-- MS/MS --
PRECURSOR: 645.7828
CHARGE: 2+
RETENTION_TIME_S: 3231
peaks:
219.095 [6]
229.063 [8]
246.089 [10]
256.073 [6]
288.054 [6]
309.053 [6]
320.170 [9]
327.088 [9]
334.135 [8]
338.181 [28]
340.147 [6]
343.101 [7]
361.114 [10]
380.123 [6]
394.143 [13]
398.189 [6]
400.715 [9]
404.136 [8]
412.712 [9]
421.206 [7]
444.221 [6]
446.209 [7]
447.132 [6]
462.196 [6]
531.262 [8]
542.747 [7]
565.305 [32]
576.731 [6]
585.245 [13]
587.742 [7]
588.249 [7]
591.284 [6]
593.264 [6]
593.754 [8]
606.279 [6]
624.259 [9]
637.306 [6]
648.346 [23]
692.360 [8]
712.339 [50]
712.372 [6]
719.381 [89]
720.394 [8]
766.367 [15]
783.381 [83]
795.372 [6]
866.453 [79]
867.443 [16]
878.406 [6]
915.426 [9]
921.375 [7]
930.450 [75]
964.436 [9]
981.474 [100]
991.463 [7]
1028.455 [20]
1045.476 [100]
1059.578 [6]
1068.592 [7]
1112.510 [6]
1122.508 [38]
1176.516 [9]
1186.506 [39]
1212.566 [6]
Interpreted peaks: 338.18 is y2 +YR; 565.31 is y4 +NL; 712.34 is y5 +M(ox); 783.38 is y6 +A; 930.45 is y7 +F; 1045.48 is y8 +D; 1176.52 is y9 +M; 246.09 is b2 +NM; 361.11 is b3 +D; 320.17 is y2-H2O; 648.35 is y5-CH4SO; 719.38 is y6-CH4SO; 766.37 is y6-NH3; 866.45 is y7-CH4SO; 981.47 is y8-CH4SO; 1028.46 is y8-NH3; 1112.51 is y9-CH4SO; 229.06 is b2-NH3; 343.10 is b3-H2O; 334.14 is DFA internal; 394.14 is MDF internal
Peptide: NMDFAM(ox)NLYR
Chance of being right: 99%
Other possibilities: none found
Formula: C55H83N15O17S2
Theoretical neutral mass: 1289.5533 Da
Matched intensity: 67%
Cleavages seen: 7 of 9
Neutral mass: 1289.551 Da
Order taken from the database: N7-L8, Y9-R10

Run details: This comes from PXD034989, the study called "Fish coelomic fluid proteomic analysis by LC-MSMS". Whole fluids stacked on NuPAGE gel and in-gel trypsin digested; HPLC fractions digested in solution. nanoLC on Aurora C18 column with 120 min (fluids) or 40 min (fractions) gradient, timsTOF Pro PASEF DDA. For digestion, trypsin was used. The instrument was timsTOF Pro.